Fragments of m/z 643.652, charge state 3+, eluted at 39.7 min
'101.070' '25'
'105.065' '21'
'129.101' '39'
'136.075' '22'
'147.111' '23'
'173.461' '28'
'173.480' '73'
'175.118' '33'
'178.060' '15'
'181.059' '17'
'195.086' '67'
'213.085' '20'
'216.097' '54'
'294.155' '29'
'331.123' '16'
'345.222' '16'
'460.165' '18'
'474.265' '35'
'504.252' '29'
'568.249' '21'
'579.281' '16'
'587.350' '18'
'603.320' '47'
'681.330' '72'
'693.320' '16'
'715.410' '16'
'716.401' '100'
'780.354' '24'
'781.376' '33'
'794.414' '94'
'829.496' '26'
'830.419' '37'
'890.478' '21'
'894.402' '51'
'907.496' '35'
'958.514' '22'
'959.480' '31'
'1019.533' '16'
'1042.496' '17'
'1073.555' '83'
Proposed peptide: SQSAHGILLQNSNAM[Oxidation]DVK [90%]
Elemental formula: C79H133N25O29S; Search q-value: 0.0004; Protein match: alpha-glucosidase (ROHU_027176, A0A498MAV4); Protein positions: 1138-1155; Taxon: Labeo rohita
Ions assigned: 101.07 [immonium Q] | 129.10 [y1-H2O] | 147.11 [y1] | 216.10 [b2] | 568.25 [b6] | 579.28 [y5] | 681.33 [b7] | 693.32 [y6] | 780.35 [y7] | 794.41 [b8] | 890.48 [b9-NH3] | 894.40 [y8] | 907.50 [b9]

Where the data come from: The sample material stems from Labeo rohita. The sample: material: intestine tissue; treatment: vehicle (PBS injection); time: 48 hours post infection. Proteolysis: trypsin. These are HCD spectra acquired on Orbitrap Fusion.